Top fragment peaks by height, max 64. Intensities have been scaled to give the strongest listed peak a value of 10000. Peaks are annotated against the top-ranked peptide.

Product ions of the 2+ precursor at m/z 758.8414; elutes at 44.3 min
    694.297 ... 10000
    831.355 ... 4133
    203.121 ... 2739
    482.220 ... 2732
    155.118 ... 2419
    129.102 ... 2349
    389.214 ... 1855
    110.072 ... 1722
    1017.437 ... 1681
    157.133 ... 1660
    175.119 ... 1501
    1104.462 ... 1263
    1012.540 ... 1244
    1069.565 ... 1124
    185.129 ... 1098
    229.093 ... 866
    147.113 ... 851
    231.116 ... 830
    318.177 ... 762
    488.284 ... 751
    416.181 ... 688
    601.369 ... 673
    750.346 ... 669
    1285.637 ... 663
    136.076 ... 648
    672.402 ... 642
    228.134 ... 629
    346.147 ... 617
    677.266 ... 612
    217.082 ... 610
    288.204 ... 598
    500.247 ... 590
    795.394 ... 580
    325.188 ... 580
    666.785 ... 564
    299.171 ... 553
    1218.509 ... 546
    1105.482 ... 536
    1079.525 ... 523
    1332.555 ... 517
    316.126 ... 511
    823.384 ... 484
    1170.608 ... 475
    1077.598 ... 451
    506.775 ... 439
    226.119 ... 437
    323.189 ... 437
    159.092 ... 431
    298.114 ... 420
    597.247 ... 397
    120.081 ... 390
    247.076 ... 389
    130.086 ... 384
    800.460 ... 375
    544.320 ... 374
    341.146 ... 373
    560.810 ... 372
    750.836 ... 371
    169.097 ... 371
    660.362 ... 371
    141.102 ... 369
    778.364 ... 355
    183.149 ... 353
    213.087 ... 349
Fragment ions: 175.119 (y1), 482.220 (y3), 597.247 (y4), 694.297 (y5), 831.355 (y6), 416.181 (y6++), 1017.437 (y7), 1104.462 (y8), 1218.509 (y9), 1332.555 (y10), 666.785 (y10++), 185.129 (b2), 299.171 (b3), 500.247 (b5), 823.384 (b7), 677.266 (y5-NH3), 157.133 (a2), 795.394 (a7), 213.087 (int(PD)), 228.134 (int(LN)), 229.093 (int(NN)), 298.114 (int(NNS-H2O)), 316.126 (int(NNS)), 110.072 (imm H), 120.081 (imm F), 159.092 (imm W)
Shortlist:
* ALNNSWHPDC(cam)FR: 99%
Elemental formula: C66H93N21O19S
Calculated monoisotopic mass: 1515.6677 Da
Precursor mass error: +0.3 ppm
Cleavages seen: 9 of 11
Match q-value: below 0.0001
Source protein: LIM zinc-binding domain-containing protein (DPMN_151155, A0A9D4J712)
Protein's organism: Dreissena polymorpha

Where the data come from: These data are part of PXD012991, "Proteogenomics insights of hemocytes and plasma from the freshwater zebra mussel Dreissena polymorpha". Organism: Dreissena polymorpha. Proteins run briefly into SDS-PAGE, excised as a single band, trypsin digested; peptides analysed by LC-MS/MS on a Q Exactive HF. Proteolysis: trypsin.